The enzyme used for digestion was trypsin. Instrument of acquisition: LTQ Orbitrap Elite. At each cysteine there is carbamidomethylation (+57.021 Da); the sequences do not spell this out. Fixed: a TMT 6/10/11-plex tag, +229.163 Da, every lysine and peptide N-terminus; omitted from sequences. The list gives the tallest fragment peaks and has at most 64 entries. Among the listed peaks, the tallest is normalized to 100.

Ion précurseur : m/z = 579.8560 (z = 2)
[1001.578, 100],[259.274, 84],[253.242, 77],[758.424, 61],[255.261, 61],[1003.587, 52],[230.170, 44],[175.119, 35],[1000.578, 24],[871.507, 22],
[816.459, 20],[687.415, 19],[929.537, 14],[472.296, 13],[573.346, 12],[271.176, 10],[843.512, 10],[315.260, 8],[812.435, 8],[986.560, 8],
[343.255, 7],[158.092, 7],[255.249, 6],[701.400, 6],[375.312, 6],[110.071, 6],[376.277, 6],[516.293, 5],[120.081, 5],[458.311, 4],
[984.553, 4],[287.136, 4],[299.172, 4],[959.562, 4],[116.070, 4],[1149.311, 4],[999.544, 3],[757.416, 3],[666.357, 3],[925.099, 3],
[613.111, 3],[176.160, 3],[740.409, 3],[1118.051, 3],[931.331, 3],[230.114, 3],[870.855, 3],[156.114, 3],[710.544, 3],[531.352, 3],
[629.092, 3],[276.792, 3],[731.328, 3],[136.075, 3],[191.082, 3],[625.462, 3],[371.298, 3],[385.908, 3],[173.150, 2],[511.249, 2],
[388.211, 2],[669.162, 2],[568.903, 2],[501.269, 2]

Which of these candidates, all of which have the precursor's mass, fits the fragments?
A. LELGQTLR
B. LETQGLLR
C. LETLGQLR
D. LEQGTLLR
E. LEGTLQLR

It is B, LETQGLLR. b and y ions with a match: 6 for A, 10 for B, 7 for C, 7 for D and 6 for E.

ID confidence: 0.99
Labelled peaks:
b5	758.424
whole tag	230.170
y1	175.119
b6	871.507
y7	816.459
y6	687.415
b2	472.296
b3	573.346
y2-NH3	271.176
a6	843.512
a1	315.260
b1	343.255
y1-NH3	158.092
b4	701.400
y4	458.311
TQG internal	287.136
QGL internal	299.172
b5-H2O	740.409